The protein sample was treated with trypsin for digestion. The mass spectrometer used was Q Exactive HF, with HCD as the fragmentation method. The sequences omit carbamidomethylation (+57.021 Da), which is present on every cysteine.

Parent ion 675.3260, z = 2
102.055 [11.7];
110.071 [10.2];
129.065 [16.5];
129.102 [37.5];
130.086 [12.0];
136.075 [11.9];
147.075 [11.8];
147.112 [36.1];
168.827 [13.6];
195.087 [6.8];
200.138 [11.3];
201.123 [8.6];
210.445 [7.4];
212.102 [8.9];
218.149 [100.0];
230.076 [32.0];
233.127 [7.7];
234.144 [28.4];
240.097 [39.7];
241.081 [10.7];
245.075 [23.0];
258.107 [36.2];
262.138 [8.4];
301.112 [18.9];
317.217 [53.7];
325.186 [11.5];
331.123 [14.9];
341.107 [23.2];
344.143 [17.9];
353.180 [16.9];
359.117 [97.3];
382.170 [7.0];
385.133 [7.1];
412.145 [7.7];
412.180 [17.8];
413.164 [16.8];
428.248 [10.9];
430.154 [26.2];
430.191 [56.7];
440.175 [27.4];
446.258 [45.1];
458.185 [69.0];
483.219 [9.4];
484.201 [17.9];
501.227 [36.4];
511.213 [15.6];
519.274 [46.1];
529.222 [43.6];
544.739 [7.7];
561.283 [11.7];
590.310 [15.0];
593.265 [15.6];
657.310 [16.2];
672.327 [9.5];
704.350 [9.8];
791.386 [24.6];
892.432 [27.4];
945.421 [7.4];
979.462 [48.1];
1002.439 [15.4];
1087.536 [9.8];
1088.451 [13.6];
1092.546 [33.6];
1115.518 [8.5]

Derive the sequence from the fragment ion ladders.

Precursor m/z = 675.3260, charge = 2+, neutral mass = 1348.637 Da.

y series read C-terminus first; origin at water plus a proton (19.018):
y1 147.112: +128.094 = K
y2 234.144: +87.032 = S
y? 519.274: +285.130 = a gap consistent with E + R, or V + W
y? 590.310: +71.036 = A
y? 704.350: +114.040 = N
y? 791.386: +87.036 = S
y? 892.432: +101.046 = T
y? 979.462: +87.030 = S
y? 1092.546: +113.084 = L/I
The gap from the last y ion to the whole peptide (MH+) is 257.10, which corresponds to a gap consistent with A + W, or C(+57.02) + P, or E + Q

Result: [gap 257.10]LSTSNA[gap 285.130]SK, incomplete where a mass is shown. Each L may be isoleucine.

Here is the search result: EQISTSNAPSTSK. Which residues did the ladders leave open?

The gap of 257.10 is EQ, calculated 257.101.
The gap of 285.130 is PST, calculated 285.132.
Calculated mass 1348.647 Da; observed 1348.637 Da.

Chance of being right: 0.99
Labelled peaks:
102.06	a1
129.10	y1-H2O
130.09	y1-NH3
147.11	y1
234.14	y2
240.10	b2-H2O
241.08	b2-NH3
258.11	b2
353.18	b3-H2O
519.27	y5
590.31	y6
704.35	y7
791.39	y8
892.43	y9
979.46	y10
1092.55	y11